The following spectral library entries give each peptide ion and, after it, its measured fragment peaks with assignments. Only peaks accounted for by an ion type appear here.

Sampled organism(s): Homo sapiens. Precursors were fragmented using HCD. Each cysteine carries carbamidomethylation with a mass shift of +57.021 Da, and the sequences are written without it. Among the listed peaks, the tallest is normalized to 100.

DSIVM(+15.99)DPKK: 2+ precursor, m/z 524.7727
[129.103,38] (y1-H2O),
[130.087,9] (y1-NH3),
[147.114,12] (y1),
[173.129,11] (int SI-CO),
[175.072,23] (a2),
[183.114,1] (int SI-H2O),
[185.057,4] (b2-H2O),
[185.166,11] (int IV-CO),
[201.125,4] (int SI),
[203.067,17] (b2),
[213.160,5] (int IV),
[226.156,60] (int PK),
[247.113,2] (int VM(+15.99)),
[257.198,2] (y2-H2O),
[263.071,6] (int M(+15.99)D),
[275.210,6] (y2),
[288.158,3] (a3),
[298.141,45] (b3-H2O),
[316.152,15] (b3),
[341.184,8] (int DPK),
[354.252,10] (y3-H2O),
[362.140,11] (int VM(+15.99)D),
[367.201,6] (y6++),
[372.263,100] (y3),
[397.210,2] (b4-H2O),
[415.221,4] (b4),
[423.744,5] (y7++),
[475.225,3] (int IVM(+15.99)D),
[487.290,8] (y4),
[488.219,2] (int M(+15.99)DPK),
[570.328,16] (y5-CH4SO),
[616.312,2] (y5-H2O),
[634.326,44] (y5),
[669.397,47] (y6-CH4SO),
[715.383,4] (y6-H2O),
[733.395,85] (y6),
[782.481,14] (y7-CH4SO),
[846.479,15] (y7)
Estimated probability: 99%